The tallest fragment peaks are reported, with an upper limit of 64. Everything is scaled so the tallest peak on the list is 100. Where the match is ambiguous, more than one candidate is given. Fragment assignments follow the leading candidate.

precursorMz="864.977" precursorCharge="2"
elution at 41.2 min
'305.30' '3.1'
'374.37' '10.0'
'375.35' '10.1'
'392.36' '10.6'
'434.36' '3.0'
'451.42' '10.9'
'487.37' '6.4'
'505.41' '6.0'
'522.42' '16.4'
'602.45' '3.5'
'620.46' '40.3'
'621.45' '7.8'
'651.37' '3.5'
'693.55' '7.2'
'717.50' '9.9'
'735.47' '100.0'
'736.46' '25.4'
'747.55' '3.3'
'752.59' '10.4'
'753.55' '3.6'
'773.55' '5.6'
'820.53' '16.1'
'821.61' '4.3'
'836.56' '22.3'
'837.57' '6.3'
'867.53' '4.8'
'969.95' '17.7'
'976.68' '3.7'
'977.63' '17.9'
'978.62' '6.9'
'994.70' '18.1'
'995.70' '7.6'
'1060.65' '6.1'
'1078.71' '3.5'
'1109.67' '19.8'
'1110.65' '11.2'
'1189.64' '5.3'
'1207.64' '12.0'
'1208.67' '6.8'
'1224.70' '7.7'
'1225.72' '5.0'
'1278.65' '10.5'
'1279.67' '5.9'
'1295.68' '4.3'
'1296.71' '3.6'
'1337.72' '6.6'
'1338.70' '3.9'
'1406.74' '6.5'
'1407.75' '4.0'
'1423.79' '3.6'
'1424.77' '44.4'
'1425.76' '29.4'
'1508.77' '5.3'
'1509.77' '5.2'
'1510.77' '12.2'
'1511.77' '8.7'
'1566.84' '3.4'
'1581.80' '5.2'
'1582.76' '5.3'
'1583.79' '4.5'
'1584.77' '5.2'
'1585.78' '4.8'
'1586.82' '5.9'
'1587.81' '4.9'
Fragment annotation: 451.42 = y1+ +K(+304.21), 522.42 = y2+ +A, 651.37 = y3+ +E, 752.59 = y4+ +T, 994.70 = y6+ +EI, 1109.67 = y7+ +D, 1224.70 = y8+ +D, 1337.72 = y9+ +I, 392.36 = b1+ +(+304.21)-S, 620.46 = b3+ +ID, 735.47 = b4+ +D, 977.63 = b6+ +EI, 1078.71 = b7+ +T, 1207.64 = b8+ +E, 1278.65 = b9+ +A, 434.36 = y1-NH3+, 976.68 = y6-H2O+, 487.37 = b2-H2O+, 602.45 = b3-H2O+, 717.50 = b4-H2O+, 1060.65 = b7-H2O+, 1189.64 = b8-H2O+, 836.56 = a5+, 621.45 = b3+ isotope, 736.46 = b4+ isotope, 753.55 = y4+ isotope, 978.62 = b6+ isotope, 995.70 = y6+ isotope, 1110.65 = y7+ isotope, 1208.67 = b8+ isotope, 1225.72 = y8+ isotope, 1279.67 = b9+ isotope, 1338.70 = y9+ isotope
Likeliest peptide: (+304.21)-SIDDEITEAK(+304.21) (firm)
Elemental formula: C60[13C]14H125N17[15N]2O27 | Calculated monoisotopic mass: 1727.9403 Da | Share of listed intensity explained: 62% | Bonds covered: 8 of 9 | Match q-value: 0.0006 | From protein: 5'-AMP-activated protein kinase catalytic subunit alpha-1 (Prkaa1, P54645) | Order not shown by the fragments: E5-I6

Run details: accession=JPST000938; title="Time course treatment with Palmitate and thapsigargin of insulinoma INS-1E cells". Material from Rattus rattus was analysed. Sample details: material: INS-1E insulinoma cells; strain: INS-1E. The sample was digested using trypsin. Mass spectrometer LTQ Orbitrap Velos, fragmentation CID. Fragments were measured at unit resolution, so match them within 0.5 m/z.